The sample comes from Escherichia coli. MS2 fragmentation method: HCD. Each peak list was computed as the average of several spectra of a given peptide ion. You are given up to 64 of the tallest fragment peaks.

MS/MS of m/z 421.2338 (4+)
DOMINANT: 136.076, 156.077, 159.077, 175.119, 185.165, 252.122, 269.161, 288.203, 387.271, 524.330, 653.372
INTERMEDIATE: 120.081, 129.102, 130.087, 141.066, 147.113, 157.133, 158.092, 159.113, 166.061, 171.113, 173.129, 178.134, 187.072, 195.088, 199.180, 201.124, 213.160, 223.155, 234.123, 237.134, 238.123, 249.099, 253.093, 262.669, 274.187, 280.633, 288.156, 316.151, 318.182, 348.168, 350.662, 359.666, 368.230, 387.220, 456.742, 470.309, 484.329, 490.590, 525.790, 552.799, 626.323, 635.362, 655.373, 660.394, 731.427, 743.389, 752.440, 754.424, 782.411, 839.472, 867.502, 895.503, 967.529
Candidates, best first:
1) VLHLDHGASVEHVLR	99%
Modifications: none
Share of listed intensity explained: 34%
Fragment assignments: 158.092 [y1-NH3+] | 175.119 [y1+] | 185.165 [a2+] | 213.160 [b2+] | 262.669 [y4++] | 288.203 [y2+] | 316.151 [int(SVE)] | 318.182 [y5-H2O++] | 387.271 [y3+] | 456.742 [b9-H2O++] | 490.590 [y13+++] | 524.330 [y4+] | 552.799 [y10++] | 635.362 [y5-H2O+] | 653.372 [y5+] | 752.440 [y6+] | 839.472 [y7+] | 967.529 [y9+]